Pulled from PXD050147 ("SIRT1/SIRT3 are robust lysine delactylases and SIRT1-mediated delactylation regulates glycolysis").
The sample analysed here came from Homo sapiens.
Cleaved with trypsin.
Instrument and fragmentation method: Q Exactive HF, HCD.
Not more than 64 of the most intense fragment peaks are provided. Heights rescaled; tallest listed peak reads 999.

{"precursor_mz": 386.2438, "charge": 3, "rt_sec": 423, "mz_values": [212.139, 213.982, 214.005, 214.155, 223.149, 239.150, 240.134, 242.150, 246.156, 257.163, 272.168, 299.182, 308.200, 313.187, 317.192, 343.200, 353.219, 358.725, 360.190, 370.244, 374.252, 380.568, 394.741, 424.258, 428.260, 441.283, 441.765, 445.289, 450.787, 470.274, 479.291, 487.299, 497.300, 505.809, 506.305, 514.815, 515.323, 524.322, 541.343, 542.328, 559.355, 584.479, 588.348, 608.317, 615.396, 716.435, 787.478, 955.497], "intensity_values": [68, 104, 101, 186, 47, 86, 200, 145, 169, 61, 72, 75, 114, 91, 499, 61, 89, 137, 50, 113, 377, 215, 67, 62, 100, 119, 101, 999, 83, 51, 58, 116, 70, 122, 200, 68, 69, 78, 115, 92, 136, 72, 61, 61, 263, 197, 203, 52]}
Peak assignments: 374.252 (y3), 445.289 (y4), 223.149 (y4²⁺), 615.396 (y5), 308.200 (y5²⁺), 716.435 (y6), 358.725 (y6²⁺), 787.478 (y7), 450.787 (y8²⁺), 514.815 (y9²⁺), 257.163 (b2), 370.244 (b3), 441.283 (b4), 542.328 (b5), 505.809 (b9²⁺), 428.260 (y4-NH3), 506.305 (y9-NH3²⁺), 239.150 (b2-H2O), 240.134 (b2-NH3), 353.219 (b3-NH3), 424.258 (b4-NH3), 212.139 (b4-H2O²⁺), 524.322 (b5-H2O), 497.300 (b9-NH3²⁺), 380.568 (precursor-NH3³⁺), 214.155 (int. QL-CO), 242.150 (int. QL), 299.182 (int. AAR), 313.187 (int. QLA), 343.200 (int. ATK[Acetyl])
Proposed sequence: KQLATK[Acetyl]AARK
Assignment confidence: 0.99
Modifications: acetylation on K6
Formula: C50H93N17O14
Explained intensity: 71%
Bonds covered: 8 of 9
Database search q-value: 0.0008
Residues the ladder does not order: A8-R9